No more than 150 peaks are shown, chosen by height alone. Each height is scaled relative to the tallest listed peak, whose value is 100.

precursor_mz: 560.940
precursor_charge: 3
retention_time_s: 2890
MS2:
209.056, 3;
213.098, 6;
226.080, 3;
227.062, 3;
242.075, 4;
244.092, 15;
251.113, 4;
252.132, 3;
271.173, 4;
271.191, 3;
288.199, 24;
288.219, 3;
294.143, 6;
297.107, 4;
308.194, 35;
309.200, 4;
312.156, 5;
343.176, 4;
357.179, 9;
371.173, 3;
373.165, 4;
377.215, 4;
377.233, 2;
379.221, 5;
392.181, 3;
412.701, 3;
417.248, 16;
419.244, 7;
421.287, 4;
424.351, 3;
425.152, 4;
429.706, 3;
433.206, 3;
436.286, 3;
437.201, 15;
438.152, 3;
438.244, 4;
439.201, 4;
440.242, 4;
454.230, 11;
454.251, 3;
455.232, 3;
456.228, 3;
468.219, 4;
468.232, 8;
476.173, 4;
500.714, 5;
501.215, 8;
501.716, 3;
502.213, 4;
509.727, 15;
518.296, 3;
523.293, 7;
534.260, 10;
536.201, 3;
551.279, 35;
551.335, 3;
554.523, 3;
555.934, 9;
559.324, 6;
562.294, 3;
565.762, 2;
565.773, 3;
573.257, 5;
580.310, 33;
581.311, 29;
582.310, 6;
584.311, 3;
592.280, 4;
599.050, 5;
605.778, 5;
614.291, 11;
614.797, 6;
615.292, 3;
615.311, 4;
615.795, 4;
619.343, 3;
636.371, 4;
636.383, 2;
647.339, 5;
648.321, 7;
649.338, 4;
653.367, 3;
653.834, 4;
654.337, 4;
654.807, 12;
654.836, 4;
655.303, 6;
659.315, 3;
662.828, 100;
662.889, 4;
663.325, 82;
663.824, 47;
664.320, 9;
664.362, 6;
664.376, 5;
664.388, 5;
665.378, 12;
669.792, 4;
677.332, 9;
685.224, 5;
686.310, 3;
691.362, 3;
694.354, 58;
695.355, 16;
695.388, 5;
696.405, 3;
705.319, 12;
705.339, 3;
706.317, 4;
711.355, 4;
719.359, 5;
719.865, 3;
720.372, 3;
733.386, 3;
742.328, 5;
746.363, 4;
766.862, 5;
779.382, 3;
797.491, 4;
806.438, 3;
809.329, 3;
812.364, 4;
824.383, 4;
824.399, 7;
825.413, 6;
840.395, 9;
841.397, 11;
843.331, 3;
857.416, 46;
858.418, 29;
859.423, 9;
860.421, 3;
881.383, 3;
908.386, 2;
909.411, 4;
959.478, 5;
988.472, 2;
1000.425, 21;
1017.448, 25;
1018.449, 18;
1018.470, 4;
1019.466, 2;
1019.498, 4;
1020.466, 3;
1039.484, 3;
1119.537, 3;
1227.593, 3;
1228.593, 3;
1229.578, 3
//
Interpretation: DQLPPIC(cam)YNYEIR
Confidence: 0.99
Alternative assignments: none close
Mods: carbamidomethylation on C7 | Elemental formula: C75H113N19O23S | Calculated monoisotopic mass: 1679.7977 Da | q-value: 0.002 | Observed mass: 1679.798 Da
Ion assignments: b2-H2O 226.080, b2 244.092, y2-NH3 271.173, y2 288.199, b3 357.179, int PIC(cam) 371.173, y3 417.248, b4-NH3 437.201, b4 454.230, b4 iso1 455.232, int PPIC(cam) 468.232, y7-NH3++ 500.714, b5-NH3 534.260, b5 551.279, y8++ 565.773, y4 580.310, y9-NH3++ 605.778, y9++ 614.291, y9++ iso1 614.797, a6 636.371, b6-NH3 647.339, y10++ 662.828, y10++ iso1 663.325, y10++ iso2 663.824, b6 664.362, y5-NH3 677.332, y5 694.354, y5 iso1 695.355, y11++ 719.359, y11++ iso1 719.865, y11++ iso2 720.372, b7 824.399, y6-NH3 840.395, y6 857.416, y6 iso1 858.418, y6 iso2 859.423, y6 iso3 860.421, y7-NH3 1000.425, y7 1017.448, y7 iso1 1018.449, y9 1227.593, y9 iso1 1228.593

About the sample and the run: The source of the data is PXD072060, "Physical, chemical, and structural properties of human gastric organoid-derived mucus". Species in the dataset: Homo sapiens and Sus scrofa domesticus. Proteolysis: trypsin. Acquisition was done on Bruker Daltonics timsTOF series.